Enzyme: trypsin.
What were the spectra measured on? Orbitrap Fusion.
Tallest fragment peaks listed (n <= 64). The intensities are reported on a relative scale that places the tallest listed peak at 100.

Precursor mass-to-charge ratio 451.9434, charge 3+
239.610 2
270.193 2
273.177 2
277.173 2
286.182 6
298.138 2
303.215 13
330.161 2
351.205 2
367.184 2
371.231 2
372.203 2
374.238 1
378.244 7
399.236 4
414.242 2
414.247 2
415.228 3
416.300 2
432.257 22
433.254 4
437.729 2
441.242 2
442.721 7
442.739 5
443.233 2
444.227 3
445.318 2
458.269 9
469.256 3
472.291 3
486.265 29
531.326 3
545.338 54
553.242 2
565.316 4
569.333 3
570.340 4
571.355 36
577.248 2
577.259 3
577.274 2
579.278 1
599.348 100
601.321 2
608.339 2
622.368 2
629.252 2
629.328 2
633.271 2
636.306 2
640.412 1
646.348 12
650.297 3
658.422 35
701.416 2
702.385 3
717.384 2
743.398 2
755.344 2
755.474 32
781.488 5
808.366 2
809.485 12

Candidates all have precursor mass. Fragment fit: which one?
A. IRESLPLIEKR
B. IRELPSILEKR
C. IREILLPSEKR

A fits best.

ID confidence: 99%
Fragment matches:
303.215	y2
432.257	y3
545.338	y4
273.177	y4²⁺
658.422	y5
755.474	y6
378.244	y6²⁺
270.193	b2
399.236	b3
486.265	b4
599.348	b5
809.485	b7
286.182	y2-NH3
414.247	y3-H2O
415.228	y3-NH3
640.412	y5-H2O
458.269	a4
571.355	a5
781.488	a7
371.231	int. IEK